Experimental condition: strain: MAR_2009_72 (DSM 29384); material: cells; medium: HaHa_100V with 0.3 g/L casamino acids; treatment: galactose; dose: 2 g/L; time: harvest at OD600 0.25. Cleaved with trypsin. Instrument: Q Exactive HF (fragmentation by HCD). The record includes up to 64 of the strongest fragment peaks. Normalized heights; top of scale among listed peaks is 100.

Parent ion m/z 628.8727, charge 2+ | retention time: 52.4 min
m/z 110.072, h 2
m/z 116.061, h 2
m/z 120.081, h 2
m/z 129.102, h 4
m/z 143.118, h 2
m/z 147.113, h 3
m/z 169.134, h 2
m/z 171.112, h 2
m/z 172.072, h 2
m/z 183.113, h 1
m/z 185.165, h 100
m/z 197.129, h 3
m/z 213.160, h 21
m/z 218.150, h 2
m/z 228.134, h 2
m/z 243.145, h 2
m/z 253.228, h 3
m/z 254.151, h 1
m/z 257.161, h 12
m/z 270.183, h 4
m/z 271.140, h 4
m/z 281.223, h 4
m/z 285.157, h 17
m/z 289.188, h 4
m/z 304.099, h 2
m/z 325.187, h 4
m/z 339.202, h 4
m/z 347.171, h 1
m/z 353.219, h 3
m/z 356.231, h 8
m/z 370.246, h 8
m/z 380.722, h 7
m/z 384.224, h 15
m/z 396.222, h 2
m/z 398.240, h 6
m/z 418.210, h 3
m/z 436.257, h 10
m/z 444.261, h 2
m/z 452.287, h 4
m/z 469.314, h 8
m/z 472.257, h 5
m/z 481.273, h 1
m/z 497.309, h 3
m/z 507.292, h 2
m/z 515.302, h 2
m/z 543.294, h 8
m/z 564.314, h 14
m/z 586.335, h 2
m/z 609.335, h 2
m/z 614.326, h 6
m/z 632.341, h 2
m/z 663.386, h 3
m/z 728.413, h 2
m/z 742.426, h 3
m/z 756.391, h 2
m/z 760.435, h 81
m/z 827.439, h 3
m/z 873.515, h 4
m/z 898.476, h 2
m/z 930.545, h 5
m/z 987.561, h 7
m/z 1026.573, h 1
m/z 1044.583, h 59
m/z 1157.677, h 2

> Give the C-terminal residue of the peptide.
That is lysine (K).

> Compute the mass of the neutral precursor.
The neutral mass is 1255.731 Da, from (m/z − 1.00728) × 2.

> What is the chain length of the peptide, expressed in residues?
The peptide is 14 residues long.

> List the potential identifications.
VIGGGLPVGAFAAK - 99%

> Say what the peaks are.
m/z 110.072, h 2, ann ?
m/z 116.061, h 2, ann ?
m/z 120.081, h 2, ann immonium F
m/z 129.102, h 4, ann y1-H2O
m/z 143.118, h 2, ann int(IG-CO)
m/z 147.113, h 3, ann y1
m/z 169.134, h 2, ann int(PV-CO)
m/z 171.112, h 2, ann int(IG)
m/z 172.072, h 2, ann int(GGG)
m/z 183.113, h 1, ann ?
m/z 185.165, h 100, ann a2
m/z 197.129, h 3, ann int(PV)
m/z 213.160, h 21, ann b2
m/z 218.150, h 2, ann y2
m/z 228.134, h 2, ann int(IGG)
m/z 243.145, h 2, ann ?
m/z 253.228, h 3, ann ?
m/z 254.151, h 1, ann int(PVG)
m/z 257.161, h 12, ann ?
m/z 270.183, h 4, ann b3
m/z 271.140, h 4, ann ?
m/z 281.223, h 4, ann ?
m/z 285.157, h 17, ann int(IGGG)
m/z 289.188, h 4, ann y3
m/z 304.099, h 2, ann ?
m/z 325.187, h 4, ann int(GGLP)
m/z 339.202, h 4, ann ?
m/z 347.171, h 1, ann int(GAFA)
m/z 353.219, h 3, ann ?
m/z 356.231, h 8, ann a5
m/z 370.246, h 8, ann ?
m/z 380.722, h 7, ann y8(2+)
m/z 384.224, h 15, ann b5
m/z 396.222, h 2, ann ?
m/z 398.240, h 6, ann ?
m/z 418.210, h 3, ann ?
m/z 436.257, h 10, ann y4
m/z 444.261, h 2, ann ?
m/z 452.287, h 4, ann ?
m/z 469.314, h 8, ann a6
m/z 472.257, h 5, ann int(PVGAF)
m/z 481.273, h 1, ann ?
m/z 497.309, h 3, ann b6
m/z 507.292, h 2, ann y5
m/z 515.302, h 2, ann ?
m/z 543.294, h 8, ann int(PVGAFA)
m/z 564.314, h 14, ann y6
m/z 586.335, h 2, ann ?
m/z 609.335, h 2, ann ?
m/z 614.326, h 6, ann ?
m/z 632.341, h 2, ann ?
m/z 663.386, h 3, ann y7
m/z 728.413, h 2, ann ?
m/z 742.426, h 3, ann ?
m/z 756.391, h 2, ann ?
m/z 760.435, h 81, ann y8
m/z 827.439, h 3, ann ?
m/z 873.515, h 4, ann y9
m/z 898.476, h 2, ann ?
m/z 930.545, h 5, ann y10
m/z 987.561, h 7, ann y11
m/z 1026.573, h 1, ann ?
m/z 1044.583, h 59, ann y12
m/z 1157.677, h 2, ann y13

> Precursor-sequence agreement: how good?
Referenced to the computed m/z of 628.8717, the error is +1.6 ppm.

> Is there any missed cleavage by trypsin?
Count: 0.